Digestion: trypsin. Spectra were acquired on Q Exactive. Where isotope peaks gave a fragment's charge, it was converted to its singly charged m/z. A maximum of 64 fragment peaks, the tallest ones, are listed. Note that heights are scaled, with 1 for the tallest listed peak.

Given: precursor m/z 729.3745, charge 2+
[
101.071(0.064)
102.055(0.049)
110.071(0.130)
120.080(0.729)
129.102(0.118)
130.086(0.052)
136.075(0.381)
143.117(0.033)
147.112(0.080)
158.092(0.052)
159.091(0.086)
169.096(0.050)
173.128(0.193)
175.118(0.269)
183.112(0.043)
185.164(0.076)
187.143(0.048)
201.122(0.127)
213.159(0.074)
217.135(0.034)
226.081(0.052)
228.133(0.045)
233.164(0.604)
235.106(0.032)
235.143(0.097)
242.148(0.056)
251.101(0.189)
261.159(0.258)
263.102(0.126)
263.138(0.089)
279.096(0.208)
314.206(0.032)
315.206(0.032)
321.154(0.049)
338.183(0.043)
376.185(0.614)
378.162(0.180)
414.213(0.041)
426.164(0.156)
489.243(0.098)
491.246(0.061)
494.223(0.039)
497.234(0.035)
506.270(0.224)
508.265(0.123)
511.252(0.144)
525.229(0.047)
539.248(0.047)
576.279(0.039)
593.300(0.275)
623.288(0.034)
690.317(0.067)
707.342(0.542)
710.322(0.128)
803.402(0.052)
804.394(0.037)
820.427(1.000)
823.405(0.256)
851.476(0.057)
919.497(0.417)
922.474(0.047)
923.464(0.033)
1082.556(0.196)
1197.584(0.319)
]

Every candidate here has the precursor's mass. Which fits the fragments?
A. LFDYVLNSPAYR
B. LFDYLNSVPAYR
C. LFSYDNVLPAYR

A (LFDYVLNSPAYR). b and y ions that find a matching peak: 12 for A, 9 for B and 6 for C.

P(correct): 99%
Fragment annotation: 175.118 -> y1; 338.183 -> y2; 506.270 -> y4; 593.300 -> y5; 707.342 -> y6; 820.427 -> y7; 919.497 -> y8; 1082.556 -> y9; 1197.584 -> y10; 261.159 -> b2; 376.185 -> b3; 539.248 -> b4; 158.092 -> y1-NH3; 321.154 -> y2-NH3; 489.243 -> y4-NH3; 576.279 -> y5-NH3; 690.317 -> y6-NH3; 803.402 -> y7-NH3; 233.164 -> a2; 511.252 -> a4; 169.096 -> int. PA; 185.164 -> int. VL-CO; 213.159 -> int. VL; 228.133 -> int. LN; 235.106 -> int. AY; 235.143 -> int. YV-CO; 251.101 -> int. DY-CO; 263.102 -> int. FD; 263.138 -> int. YV; 279.096 -> int. DY; 378.162 -> int. DYV; 426.164 -> int. FDY; 491.246 -> int. DYVL; 525.229 -> int. FDYV; 120.080 -> F immonium; 136.075 -> Y immonium